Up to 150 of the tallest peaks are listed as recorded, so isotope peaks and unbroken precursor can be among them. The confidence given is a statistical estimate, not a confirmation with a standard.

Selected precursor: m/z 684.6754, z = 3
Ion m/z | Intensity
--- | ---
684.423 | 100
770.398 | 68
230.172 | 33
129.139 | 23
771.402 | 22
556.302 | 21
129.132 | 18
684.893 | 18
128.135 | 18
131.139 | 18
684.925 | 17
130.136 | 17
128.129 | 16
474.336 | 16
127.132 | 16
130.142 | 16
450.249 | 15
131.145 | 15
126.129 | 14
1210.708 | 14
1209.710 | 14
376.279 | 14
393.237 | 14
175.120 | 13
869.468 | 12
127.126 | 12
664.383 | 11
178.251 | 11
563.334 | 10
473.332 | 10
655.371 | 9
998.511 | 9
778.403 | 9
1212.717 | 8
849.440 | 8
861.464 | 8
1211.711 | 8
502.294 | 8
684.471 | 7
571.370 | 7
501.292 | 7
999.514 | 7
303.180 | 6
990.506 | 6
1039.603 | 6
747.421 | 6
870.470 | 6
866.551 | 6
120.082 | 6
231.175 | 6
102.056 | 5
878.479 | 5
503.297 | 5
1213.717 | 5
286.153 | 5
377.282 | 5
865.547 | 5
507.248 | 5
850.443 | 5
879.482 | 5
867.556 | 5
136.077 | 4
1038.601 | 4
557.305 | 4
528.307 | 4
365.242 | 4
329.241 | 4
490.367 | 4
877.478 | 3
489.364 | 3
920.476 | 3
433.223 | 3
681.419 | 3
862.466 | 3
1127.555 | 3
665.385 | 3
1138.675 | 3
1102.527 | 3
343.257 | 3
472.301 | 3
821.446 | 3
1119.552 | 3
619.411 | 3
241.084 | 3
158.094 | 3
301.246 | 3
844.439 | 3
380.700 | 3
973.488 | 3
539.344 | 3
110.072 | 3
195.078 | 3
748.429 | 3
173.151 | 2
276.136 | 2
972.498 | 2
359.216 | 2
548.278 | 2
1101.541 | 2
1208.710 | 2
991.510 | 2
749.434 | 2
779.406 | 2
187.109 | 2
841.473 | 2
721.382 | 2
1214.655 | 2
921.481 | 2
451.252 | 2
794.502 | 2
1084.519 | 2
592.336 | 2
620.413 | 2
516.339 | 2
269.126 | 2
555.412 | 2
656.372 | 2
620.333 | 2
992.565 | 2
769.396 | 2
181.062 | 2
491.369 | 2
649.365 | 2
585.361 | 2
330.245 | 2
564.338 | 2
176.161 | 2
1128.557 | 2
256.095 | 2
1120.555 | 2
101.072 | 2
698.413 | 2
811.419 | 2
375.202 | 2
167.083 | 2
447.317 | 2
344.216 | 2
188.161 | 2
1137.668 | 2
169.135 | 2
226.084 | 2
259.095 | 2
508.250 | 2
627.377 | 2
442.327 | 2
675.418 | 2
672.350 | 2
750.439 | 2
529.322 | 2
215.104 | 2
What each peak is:
- y(1)+ +R, 175.12
- y(2)+ +Q, 303.18
- y(3)+ +F, 450.25
- y(4)+ +L, 563.33
- y(5)+ +T, 664.38
- y(6)+ +M[Oxidation], 811.42
- b(1)+ +[TMT6plex]-Y, 393.24
- b(2)+ +Y, 556.30
- b(3)+ +V, 655.37
- b(4)+ +D, 770.40
- b(5)+ +V, 869.47
- b(6)+ +E, 998.51
- b(7)+ +E, 1127.56
- y(1)-NH3+, 158.09
- y(2)-NH3+, 286.15
- y(3)-NH3+, 433.22
- y(6)-CH4SO+, 747.42
- y(7)-CH4SO+, 861.46
- y(8)-CH4SO+, 990.51
- y(9)-CH4SO+, 1119.55
- a(1)+, 365.24
- a(2)+, 528.31
- a(3)+, 627.38
- a(5)+, 841.47
- imm(Q), 101.07
- imm(E), 102.06
- imm(F), 120.08
- imm(Y), 136.08
- intact tag, 230.17
- tag reporter, 126.13
- tag reporter, 127.13
- tag reporter, 127.13
- tag reporter, 128.13
- tag reporter, 128.14
- tag reporter, 129.13
- tag reporter, 129.14
- tag reporter, 130.14
- tag reporter, 130.14
- tag reporter, 131.14
- tag reporter, 131.15
- intact tag isotope, 231.18
- y(3)+ isotope, 451.25
- b(2)+ isotope, 557.31
- y(4)+ isotope, 564.34
- b(3)+ isotope, 656.37
- y(5)+ isotope, 665.39
- y(6)-CH4SO+ isotope, 748.43
- y(6)-CH4SO+ 2nd isotope, 749.43
- y(6)-CH4SO+ 3rd isotope, 750.44
- b(4)+ isotope, 771.40
- y(7)-CH4SO+ isotope, 862.47
- b(5)+ isotope, 870.47
- y(8)-CH4SO+ isotope, 991.51
- b(6)+ isotope, 999.51
- y(9)-CH4SO+ isotope, 1120.56
- b(7)+ isotope, 1128.56
Ranking:
  [TMT6plex]-YYVDVEENM[Oxidation]TLFQR | 0.99
Elemental formula: C89[13C]4H139N20[15N]O29S
Theoretical neutral mass: 2050.9873 Da
Explained intensity: 53%
Bond coverage: 13 of 13
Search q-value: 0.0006
Species: Desulfitobacterium hafniense
Cleavage: one end was not made by the enzyme
Stretches of unproven order: none

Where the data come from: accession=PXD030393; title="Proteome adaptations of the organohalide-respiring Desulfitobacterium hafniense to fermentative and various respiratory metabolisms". The sample material stems from Desulfitobacterium hafniense DCB-2. Cell pellets sonicated, SDS-solubilised, FASP digestion with Lys-C/trypsin, TMT10plex labelling, pooled, OFF-Gel fractionation into 12 fractions; nano RP C18 LC on Orbitrap Fusion Lumos, top-speed DDA with HCD. Proteolysis was carried out with trypsin. Instrument used: Orbitrap Fusion Lumos. Fragmentation used: HCD.